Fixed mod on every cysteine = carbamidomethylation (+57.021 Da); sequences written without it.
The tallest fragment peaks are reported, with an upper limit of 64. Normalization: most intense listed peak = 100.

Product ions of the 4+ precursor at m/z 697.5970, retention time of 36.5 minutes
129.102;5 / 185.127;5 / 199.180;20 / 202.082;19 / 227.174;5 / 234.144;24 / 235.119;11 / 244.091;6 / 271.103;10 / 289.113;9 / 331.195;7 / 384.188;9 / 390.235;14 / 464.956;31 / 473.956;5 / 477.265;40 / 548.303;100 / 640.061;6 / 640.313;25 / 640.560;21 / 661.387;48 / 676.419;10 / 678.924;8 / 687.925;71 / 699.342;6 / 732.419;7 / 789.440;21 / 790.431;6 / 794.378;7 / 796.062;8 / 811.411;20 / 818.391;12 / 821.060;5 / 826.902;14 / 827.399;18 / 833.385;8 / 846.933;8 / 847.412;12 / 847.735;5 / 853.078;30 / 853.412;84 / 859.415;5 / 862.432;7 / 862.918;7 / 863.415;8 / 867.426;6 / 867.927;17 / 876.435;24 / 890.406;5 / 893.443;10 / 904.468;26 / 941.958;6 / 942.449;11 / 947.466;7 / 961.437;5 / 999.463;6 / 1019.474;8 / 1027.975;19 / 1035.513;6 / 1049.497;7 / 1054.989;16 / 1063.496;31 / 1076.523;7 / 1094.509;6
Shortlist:
* SNSLPHSAVSNAGSK(ac)SSVMDGAIASGVSK	99%
Matched intensity: 48% | Source protein: WD repeat-containing protein 20 (WDR20, Q8TBZ3) | Protein positions: 432-460 | Organism: Homo sapiens | Residues the ladder does not order: S1-N2, P5-H6, S7-A8, S10-N11, A12-S17, G26-V27, S28-K29
Matched peaks: 234.144 y2; 390.235 y4; 477.265 y5; 548.303 y6; 661.387 y7; 331.195 y7 2+; 732.419 y8; 789.440 y9; 904.468 y10; 1035.513 y11; 847.412 y18 2+; 1076.523 y23 2+; 796.062 y25 3+; 202.082 b2; 289.113 b3; 794.378 b8; 893.443 b9; 1094.509 b11; 827.399 b17 2+; 942.449 b19 2+; 129.102 y1-H2O; 271.103 b3-H2O; 384.188 b4-H2O; 818.391 b17-H2O 2+; 867.927 b18-H2O 2+; 1019.474 b21-H2O 2+; 1054.989 b22-H2O 2+; 185.127 int. AI; 235.119 int. PH; 244.091 int. DGA

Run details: The sample derives from Homo sapiens. Digestion: trypsin. Tandem mass spectra were obtained by HCD.